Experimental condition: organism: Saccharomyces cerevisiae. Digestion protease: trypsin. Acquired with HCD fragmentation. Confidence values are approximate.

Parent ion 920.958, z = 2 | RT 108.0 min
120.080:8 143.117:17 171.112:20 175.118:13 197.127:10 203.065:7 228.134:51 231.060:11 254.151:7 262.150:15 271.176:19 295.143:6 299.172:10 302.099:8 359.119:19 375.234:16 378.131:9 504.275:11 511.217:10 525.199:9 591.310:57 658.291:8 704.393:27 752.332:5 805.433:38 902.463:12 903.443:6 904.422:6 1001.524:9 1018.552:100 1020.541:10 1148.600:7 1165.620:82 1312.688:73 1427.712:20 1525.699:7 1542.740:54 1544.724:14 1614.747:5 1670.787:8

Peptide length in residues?
Its length is 17 residues.

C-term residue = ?
Arginine, i.e. R.

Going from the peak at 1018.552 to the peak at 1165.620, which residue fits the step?
Observed difference: 147.068. Matching residue: phenylalanine (F). Residue mass: 147.068.

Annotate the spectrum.
175.12: y1 +R, 262.15: y2 +S, 375.23: y3 +L, 504.28: y4 +E, 591.31: y5 +S, 704.39: y6 +I, 805.43: y7 +T, 1018.55: y9 +VN, 1165.62: y10 +F, 1312.69: y11 +F, 1427.71: y12 +D, 1542.74: y13 +N[Deamidated], 1670.79: y15 +GA, 171.11: b2 +GL, 228.13: b3 +G, 299.17: b4 +A, 902.46: y8-NH3, 1001.52: y9-NH3, 1148.60: y10-NH3, 1525.70: y13-NH3, 511.22: b6-H2O, 904.42: b9-H2O, 143.12: a2, 271.18: a4, 203.07: int. N[Deamidated]D-CO, 231.06: int. N[Deamidated]D, 295.14: int. FF, 302.10: int. AN[Deamidated]D, 359.12: int. GAN[Deamidated]D, 378.13: int. N[Deamidated]DF, 525.20: int. N[Deamidated]DFF, 120.08: imm. F

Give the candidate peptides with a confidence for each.
GLGAN[Deamidated]DFFVNTISELSR
Confidence in the match: 0.99

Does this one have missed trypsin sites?
No missed cleavages.